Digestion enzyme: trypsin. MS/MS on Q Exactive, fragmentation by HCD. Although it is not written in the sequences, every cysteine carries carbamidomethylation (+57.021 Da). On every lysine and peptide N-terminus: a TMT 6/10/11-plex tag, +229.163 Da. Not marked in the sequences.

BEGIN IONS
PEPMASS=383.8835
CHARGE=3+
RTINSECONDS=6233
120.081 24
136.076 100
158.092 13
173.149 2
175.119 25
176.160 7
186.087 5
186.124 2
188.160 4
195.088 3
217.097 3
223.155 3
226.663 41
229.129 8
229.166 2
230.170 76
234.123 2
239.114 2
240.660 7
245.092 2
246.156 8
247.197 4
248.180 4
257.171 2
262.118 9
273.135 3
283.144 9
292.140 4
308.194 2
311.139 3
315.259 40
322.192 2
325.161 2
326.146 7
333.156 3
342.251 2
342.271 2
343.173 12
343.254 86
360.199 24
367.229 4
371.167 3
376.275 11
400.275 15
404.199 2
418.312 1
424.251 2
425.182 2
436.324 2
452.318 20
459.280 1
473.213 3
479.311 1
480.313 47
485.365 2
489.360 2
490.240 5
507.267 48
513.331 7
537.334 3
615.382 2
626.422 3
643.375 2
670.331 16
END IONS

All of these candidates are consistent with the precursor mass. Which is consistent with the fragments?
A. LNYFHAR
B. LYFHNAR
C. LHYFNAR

The peptide is LHYFNAR (C). How many b and y ions match? 4 for A, 5 for B and 11 for C.

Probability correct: 0.99
Matched peaks:
120.081	imm. F
136.076	imm. Y
158.092	y1-NH3+
175.119	y1+
186.087	internal-NA
229.129	y2-NH3+
230.170	whole tag
234.123	internal-FN-CO
240.660	b2++
246.156	y2+
262.118	internal-FN
283.144	internal-YF-CO
311.139	internal-YF
315.259	a1+
322.192	b3++
333.156	internal-FNA
343.173	y3-NH3+
343.254	b1+
360.199	y3+
404.199	y6++
425.182	internal-YFN
452.318	a2+
480.313	b2+
490.240	y4-NH3+
507.267	y4+
615.382	a3+
643.375	b3+
670.331	y5+